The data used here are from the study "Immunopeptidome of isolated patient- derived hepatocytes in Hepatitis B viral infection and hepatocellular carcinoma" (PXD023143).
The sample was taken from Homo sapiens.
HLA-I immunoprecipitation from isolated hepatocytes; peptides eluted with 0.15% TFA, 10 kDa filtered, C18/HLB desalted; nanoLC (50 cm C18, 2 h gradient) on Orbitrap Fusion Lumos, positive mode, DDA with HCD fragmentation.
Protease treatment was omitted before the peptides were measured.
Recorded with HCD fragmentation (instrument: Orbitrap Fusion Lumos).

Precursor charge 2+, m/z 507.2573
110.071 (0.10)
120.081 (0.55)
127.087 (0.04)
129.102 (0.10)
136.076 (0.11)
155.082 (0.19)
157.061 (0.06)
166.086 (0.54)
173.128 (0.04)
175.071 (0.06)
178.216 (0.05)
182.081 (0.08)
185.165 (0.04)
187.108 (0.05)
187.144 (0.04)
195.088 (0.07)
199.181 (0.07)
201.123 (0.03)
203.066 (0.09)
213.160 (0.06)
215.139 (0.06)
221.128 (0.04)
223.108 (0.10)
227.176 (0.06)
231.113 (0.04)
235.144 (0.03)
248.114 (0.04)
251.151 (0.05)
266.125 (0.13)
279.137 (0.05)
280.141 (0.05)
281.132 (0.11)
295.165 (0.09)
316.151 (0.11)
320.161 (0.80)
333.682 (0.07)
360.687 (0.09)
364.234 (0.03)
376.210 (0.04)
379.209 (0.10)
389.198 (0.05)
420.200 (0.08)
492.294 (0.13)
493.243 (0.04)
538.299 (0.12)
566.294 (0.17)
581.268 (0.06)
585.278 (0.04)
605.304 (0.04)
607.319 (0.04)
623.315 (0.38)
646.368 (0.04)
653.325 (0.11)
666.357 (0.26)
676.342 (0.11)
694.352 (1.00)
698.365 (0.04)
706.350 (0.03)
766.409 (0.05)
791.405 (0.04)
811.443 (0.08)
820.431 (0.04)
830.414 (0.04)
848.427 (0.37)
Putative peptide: SDLLHGAPGF (99%)
Chemical formula: C46H68N12O14 | Mass error: +2.2 ppm | Intensity explained: 74% | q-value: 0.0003 | Protein: Signal-induced proliferation-associated protein 1 (SIPA1, Q96FS4) | Observed mass: 1012.500 Da
Peaks accounted for: 110.07 immonium H | 120.08 immonium F | 127.09 internal PG-CO | 155.08 internal PG | 166.09 y1 | 175.07 a2 | 195.09 internal HG | 199.18 internal LL-CO | 203.07 b2 | 223.11 y2 | 227.18 internal LL | 251.15 internal LH | 266.13 internal HGA | 316.15 b3 | 320.16 y3 | 364.23 internal LLH | 379.21 internal LHGA | 538.30 a5 | 566.29 b5 | 585.28 y6 | 605.30 b6-H2O | 623.32 b6 | 666.36 a7 | 676.34 b7-H2O | 694.35 b7 | 698.37 y7 | 791.41 b8 | 811.44 y8 | 820.43 a9 | 830.41 b9-H2O | 848.43 b9